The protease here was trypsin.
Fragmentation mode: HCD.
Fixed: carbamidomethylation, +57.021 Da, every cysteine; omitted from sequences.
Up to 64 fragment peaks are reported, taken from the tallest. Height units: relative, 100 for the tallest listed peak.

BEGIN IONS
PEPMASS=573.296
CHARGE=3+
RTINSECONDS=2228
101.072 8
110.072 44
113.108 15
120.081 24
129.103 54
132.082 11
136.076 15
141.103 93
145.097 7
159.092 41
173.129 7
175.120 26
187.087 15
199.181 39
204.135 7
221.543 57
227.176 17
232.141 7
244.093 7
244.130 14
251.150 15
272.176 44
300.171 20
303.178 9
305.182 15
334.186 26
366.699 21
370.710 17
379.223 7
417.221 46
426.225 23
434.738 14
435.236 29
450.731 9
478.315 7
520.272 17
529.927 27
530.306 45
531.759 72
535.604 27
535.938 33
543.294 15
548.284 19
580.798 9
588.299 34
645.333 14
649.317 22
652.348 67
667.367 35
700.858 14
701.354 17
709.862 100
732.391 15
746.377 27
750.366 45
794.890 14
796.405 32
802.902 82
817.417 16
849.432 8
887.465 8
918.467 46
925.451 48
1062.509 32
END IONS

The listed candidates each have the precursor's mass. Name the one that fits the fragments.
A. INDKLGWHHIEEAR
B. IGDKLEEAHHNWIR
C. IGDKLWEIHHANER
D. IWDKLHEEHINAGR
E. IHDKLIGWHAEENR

The answer is D. Matching the b and y ions to the spectrum gives 2 for A, 4 for B, 2 for C, 17 for D and 3 for E.

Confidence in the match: secure
Fragment assignments: Imm-H (110.072), Imm-W (159.092), y(1) (175.120), y(2) (232.141), int DK (244.130), int LH (251.150), a(2) (272.176), b(2) (300.171), y(3) (303.178), y(6)++ (334.186), y(4) (417.221), y(11)+++ (435.236), y(5) (530.306), y(9)++ (531.759), y(13)+++ (535.604), y(13)+++ 13C (535.938), b(4) (543.294), y(10)++ (588.299), y(11)++ (652.348), y(6) (667.367), y(12)-H2O++ (700.858), y(12)-NH3++ (701.354), y(12)++ (709.862), y(7) (796.405), y(13)++ (802.902), y(8) (925.451), y(9) (1062.509)
Likely also present: ILTATIENNR/2 at m/z 572.82, with b(2) (227.176), y(5) (645.333), y(6) (746.377), y(7) (817.417), y(8) (918.467)